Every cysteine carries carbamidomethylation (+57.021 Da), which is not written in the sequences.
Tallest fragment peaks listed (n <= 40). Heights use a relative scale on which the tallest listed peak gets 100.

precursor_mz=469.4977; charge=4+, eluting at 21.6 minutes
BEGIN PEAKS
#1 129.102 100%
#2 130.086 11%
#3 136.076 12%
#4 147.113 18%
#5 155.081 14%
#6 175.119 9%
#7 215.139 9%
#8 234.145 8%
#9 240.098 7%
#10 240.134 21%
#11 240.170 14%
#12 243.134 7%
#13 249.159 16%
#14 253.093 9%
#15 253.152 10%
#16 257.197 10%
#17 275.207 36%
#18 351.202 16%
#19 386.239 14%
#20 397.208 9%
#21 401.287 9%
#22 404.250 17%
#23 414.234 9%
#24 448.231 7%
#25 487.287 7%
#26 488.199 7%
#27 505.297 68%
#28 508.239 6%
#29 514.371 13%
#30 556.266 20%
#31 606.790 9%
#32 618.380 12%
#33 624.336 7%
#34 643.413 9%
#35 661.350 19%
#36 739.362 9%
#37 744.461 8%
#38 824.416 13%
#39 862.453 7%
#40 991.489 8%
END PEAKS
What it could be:
  (+43.01)-KIEQVDKEDEITEKK | 0.99
Formula: C79H135N21O31; Monoisotopic mass: 1873.9633 Da; Error: -0.8 ppm; Matched intensity: 64%; Bond coverage: 8 of 14; Protein's organism: Homo sapiens; Residues the ladder does not order: K1-E3, Q4-K7, D9-E10
Identified fragments:
129.102,y1-H2O
130.086,y1-NH3
147.113,y1
215.139,internal IT
243.134,internal IE
253.152,y4^2+
257.197,a2
275.207,y2
386.239,a3
397.208,b3-NH3
404.250,y3
414.234,b3
487.287,y4-H2O
488.199,internal DKED
505.297,y4
556.266,b9-NH3^2+
618.380,y5
624.336,b5-NH3
739.362,b6-NH3
862.453,y7
991.489,y8

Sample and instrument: The sample comes from Homo sapiens. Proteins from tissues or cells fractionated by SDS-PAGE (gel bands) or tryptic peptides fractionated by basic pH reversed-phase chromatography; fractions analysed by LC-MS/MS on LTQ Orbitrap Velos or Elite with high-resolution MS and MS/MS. Experimental condition: clinical group: histologically normal; time: fetal; material: testis; extract: basic reversed-phase peptide fractionation; method: basic reversed-phase fractionation, LTQ Orbitrap Elite; fraction: 01. Digest: trypsin. Ion dissociation was performed by HCD.